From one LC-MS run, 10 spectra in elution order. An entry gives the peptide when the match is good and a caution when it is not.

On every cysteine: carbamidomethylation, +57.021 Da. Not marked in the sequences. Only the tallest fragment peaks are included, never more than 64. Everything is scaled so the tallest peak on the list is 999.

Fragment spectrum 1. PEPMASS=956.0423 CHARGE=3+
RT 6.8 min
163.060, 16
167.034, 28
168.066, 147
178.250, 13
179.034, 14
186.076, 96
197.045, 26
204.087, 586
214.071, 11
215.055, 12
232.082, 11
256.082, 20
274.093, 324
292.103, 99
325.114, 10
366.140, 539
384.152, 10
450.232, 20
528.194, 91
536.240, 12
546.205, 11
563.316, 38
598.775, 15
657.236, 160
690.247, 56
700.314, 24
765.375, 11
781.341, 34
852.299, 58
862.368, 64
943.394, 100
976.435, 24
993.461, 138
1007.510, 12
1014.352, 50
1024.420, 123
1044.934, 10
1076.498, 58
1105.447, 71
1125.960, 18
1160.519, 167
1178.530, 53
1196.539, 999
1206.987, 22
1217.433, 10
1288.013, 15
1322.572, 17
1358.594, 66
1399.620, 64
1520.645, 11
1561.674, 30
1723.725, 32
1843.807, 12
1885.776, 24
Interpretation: N[Glycan:HexNAc3Hex6NeuAc1]NSDISSTR
Reliability: 90%
Competing matches: none close
Theoretical neutral mass: 2865.1028 Da
Error: +0.8 ppm
Measured neutral mass: 2865.105 Da
Fragment annotation: {"HexNAc-2H2O oxonium": 168.066, "HexNAc-H2O oxonium": 186.076, "HexNAc oxonium": 204.087, "NeuAc-H2O oxonium": 274.093, "NeuAc oxonium": 292.103, "HexHexNAc oxonium": 366.140, "y4": 450.232, "Hex2HexNAc oxonium": 528.194, "y5": 563.316, "Y1^2": 598.775, "HexHexNAcNeuAc oxonium": 657.236, "Y2^2": 700.314, "y7": 765.375, "Y3^2": 781.341, "Y4^2": 862.368, "Y5^2": 943.394, "Y0": 993.461, "Y1": 1196.539, "Y2": 1399.620, "Y3": 1561.674, "Y4": 1723.725, "Y5": 1885.776}

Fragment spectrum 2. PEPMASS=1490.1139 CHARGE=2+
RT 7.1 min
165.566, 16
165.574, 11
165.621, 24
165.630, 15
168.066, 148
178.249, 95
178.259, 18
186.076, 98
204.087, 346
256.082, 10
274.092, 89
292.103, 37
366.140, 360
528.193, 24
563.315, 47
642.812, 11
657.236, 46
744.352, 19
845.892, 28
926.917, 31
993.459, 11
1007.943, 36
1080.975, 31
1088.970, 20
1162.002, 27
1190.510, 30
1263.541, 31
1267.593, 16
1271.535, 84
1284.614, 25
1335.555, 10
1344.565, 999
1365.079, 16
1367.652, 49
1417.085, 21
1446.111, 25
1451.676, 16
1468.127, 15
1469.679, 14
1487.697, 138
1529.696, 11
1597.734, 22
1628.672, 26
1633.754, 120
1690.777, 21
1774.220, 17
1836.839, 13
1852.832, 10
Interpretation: YKN[Glycan:HexNAc3Hex4Fuc1NeuAc1]NSDISSTR
Reliability: 90%
Competing matches: none close
Theoretical neutral mass: 2978.2133 Da
Error: -0.0 ppm
Measured neutral mass: 2978.213 Da
Fragment annotation: {"HexNAc-2H2O oxonium": 168.066, "HexNAc-H2O oxonium": 186.076, "HexNAc oxonium": 204.087, "NeuAc-H2O oxonium": 274.092, "NeuAc oxonium": 292.103, "HexHexNAc oxonium": 366.140, "Hex2HexNAc oxonium": 528.193, "y5": 563.315, "Y0^2": 642.812, "HexHexNAcNeuAc oxonium": 657.236, "Y1^2": 744.352, "Y2^2": 845.892, "Y3^2": 926.917, "y9": 993.459, "Y4^2": 1007.943, "Y5^2": 1088.970, "Y0": 1284.614, "Y1": 1487.697, "Y1+Fuc": 1633.754, "Y2": 1690.777, "Y2+Fuc": 1836.839, "Y3": 1852.832}

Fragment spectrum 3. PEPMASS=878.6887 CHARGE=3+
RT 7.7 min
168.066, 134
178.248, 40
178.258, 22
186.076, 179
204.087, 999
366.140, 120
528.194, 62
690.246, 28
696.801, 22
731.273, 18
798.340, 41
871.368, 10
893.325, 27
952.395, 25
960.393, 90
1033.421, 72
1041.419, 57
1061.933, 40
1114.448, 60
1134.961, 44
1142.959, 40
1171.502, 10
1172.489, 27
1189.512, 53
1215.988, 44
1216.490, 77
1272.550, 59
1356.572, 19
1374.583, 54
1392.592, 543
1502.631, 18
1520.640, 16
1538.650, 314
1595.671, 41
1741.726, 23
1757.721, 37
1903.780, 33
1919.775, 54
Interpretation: no peptide assigned
Measured neutral mass: 2633.044 Da

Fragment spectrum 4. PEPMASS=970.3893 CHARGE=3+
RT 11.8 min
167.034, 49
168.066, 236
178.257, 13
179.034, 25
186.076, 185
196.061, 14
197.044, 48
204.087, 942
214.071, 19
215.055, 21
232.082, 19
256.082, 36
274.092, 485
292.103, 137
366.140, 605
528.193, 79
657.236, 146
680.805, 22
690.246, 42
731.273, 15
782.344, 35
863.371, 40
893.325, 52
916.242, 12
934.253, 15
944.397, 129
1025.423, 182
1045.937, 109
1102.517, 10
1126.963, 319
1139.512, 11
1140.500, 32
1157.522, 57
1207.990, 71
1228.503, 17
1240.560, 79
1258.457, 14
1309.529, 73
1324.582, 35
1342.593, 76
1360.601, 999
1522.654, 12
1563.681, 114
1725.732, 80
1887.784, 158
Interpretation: no peptide assigned
Measured neutral mass: 2908.146 Da

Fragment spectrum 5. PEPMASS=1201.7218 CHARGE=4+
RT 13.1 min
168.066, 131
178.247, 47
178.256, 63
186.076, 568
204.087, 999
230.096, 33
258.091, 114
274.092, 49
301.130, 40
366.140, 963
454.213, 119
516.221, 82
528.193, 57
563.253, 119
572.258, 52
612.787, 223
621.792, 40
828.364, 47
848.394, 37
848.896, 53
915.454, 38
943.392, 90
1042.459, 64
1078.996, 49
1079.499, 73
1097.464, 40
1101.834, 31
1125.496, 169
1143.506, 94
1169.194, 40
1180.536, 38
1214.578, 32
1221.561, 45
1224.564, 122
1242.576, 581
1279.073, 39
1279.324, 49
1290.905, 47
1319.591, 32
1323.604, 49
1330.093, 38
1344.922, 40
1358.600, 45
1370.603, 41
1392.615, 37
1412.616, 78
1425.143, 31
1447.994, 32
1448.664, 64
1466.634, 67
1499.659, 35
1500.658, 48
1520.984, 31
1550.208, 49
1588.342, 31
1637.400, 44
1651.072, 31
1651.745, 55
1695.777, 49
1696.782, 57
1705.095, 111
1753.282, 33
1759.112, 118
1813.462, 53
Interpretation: no reliable match
Measured neutral mass: 4802.858 Da

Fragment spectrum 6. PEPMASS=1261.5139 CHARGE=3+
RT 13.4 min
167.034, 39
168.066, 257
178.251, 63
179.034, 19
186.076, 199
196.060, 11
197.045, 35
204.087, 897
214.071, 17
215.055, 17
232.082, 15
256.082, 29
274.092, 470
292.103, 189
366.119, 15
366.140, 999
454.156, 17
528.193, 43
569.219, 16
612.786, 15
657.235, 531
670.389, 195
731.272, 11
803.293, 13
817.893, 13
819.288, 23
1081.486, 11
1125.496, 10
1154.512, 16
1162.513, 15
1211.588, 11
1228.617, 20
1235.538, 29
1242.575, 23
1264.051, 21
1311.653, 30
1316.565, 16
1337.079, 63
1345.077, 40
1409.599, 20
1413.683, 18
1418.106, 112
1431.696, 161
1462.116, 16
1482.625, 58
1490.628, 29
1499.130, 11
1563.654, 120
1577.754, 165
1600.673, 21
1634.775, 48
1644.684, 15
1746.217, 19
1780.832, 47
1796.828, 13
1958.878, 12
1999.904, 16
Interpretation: unknown
Measured neutral mass: 3781.520 Da

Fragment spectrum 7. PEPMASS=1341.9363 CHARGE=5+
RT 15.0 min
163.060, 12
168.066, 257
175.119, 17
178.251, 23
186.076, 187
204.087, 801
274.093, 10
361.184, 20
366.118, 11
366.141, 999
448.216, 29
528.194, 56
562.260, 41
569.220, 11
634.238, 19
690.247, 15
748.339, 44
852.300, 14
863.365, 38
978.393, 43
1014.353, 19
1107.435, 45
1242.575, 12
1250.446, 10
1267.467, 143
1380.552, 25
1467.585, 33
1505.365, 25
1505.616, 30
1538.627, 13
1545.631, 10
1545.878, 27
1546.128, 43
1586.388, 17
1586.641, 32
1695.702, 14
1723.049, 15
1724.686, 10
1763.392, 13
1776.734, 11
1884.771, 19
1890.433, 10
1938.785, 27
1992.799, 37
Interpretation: none found
Measured neutral mass: 6704.645 Da

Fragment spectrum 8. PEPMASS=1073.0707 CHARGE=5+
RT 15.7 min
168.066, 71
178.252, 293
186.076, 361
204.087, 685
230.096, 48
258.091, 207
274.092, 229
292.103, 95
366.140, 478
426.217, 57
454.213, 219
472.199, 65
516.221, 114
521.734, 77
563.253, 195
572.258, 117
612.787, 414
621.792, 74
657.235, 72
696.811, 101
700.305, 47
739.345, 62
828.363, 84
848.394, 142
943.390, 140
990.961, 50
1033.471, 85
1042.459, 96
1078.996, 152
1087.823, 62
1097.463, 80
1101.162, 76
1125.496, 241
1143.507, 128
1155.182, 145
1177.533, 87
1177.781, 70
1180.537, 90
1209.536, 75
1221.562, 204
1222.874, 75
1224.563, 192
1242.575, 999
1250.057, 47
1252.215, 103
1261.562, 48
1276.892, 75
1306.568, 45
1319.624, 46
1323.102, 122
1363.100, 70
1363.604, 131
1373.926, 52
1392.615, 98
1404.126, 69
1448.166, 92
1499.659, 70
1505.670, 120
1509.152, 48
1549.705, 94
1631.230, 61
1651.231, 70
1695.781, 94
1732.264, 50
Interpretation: unassigned
Measured neutral mass: 5360.317 Da

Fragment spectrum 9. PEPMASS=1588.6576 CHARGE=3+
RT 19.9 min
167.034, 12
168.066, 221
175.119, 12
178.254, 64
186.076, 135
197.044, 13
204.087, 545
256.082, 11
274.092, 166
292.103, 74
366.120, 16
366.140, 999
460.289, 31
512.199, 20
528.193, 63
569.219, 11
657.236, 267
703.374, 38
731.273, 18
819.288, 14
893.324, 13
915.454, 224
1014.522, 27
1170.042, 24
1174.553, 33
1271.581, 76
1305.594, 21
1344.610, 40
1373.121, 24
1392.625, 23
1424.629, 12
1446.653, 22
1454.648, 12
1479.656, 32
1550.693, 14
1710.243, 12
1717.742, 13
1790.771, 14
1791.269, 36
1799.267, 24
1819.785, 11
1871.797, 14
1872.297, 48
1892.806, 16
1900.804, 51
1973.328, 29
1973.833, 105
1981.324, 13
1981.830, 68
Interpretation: GLTFQQN[Glycan:HexNAc5Hex6Fuc1NeuAc1]ASSMCVPDQDTAIR
Reliability: 90%
Competing matches: none close
Theoretical neutral mass: 4762.9353 Da
Error: +3.3 ppm
Measured neutral mass: 4762.951 Da
Fragment annotation: {"HexNAc-2H2O oxonium": 168.066, "y1": 175.119, "HexNAc-H2O oxonium": 186.076, "HexNAc oxonium": 204.087, "NeuAc-H2O oxonium": 274.092, "NeuAc oxonium": 292.103, "HexHexNAc oxonium": 366.140, "y4": 460.289, "HexHexNAcFuc oxonium": 512.199, "Hex2HexNAc oxonium": 528.193, "HexHexNAcNeuAc oxonium": 657.236, "y6": 703.374, "y8": 915.454, "y9": 1014.522, "Y0^2": 1170.042, "y10": 1174.553, "Y1^2": 1271.581, "y11": 1305.594, "Y1+Fuc^2": 1344.610, "Y2^2": 1373.121, "y12": 1392.625, "b13": 1424.629, "y13": 1479.656, "y14": 1550.693}

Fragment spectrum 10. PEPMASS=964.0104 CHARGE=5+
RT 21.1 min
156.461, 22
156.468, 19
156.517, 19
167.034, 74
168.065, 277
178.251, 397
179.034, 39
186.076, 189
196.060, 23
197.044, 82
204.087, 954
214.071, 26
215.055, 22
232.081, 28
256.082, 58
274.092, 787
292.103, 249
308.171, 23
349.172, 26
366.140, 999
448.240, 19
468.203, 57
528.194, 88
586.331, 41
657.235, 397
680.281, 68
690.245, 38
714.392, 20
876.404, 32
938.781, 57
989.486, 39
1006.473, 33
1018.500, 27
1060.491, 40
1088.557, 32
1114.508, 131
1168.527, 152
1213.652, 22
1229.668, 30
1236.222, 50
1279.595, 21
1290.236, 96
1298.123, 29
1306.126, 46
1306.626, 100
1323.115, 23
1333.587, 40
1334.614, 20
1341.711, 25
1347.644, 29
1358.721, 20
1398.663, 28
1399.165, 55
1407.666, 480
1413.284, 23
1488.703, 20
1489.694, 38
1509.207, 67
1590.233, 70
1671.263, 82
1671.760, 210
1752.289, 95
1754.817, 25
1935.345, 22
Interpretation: LGHCPDPVLVNGEFSSSGPVN[Glycan:HexNAc4Hex5NeuAc2]VSDK
Reliability: 90%
Competing matches: none close
Theoretical neutral mass: 4815.0109 Da
Error: +1.0 ppm
Measured neutral mass: 4815.016 Da
Fragment annotation: {"HexNAc-2H2O oxonium": 168.065, "HexNAc-H2O oxonium": 186.076, "HexNAc oxonium": 204.087, "NeuAc-H2O oxonium": 274.092, "NeuAc oxonium": 292.103, "b3": 308.171, "y3": 349.172, "HexHexNAc oxonium": 366.140, "y4": 448.240, "b4": 468.203, "Hex2HexNAc oxonium": 528.194, "HexHexNAcNeuAc oxonium": 657.235, "b6": 680.281, "b8": 876.404, "Y1^3": 938.781, "b9": 989.486, "Y2^3": 1006.473, "Y3^3": 1060.491, "b10": 1088.557, "Y4^3": 1114.508, "Y5^3": 1168.527, "Y0^2": 1306.126, "Y0^2 M+1": 1306.626, "y13-H2O": 1334.614, "Y1^2": 1407.666, "Y2^2": 1509.207, "Y3^2": 1590.233, "Y4^2": 1671.263, "Y4^2 M+1": 1671.760, "Y5^2": 1752.289}

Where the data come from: organism=Homo sapiens. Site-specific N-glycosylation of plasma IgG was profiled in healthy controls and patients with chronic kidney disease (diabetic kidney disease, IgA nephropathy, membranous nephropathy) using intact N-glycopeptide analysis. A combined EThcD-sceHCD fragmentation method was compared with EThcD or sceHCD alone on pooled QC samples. Proteins were subjected to digestion with trypsin. Instrument: Orbitrap Fusion Lumos (fragmentation by HCD).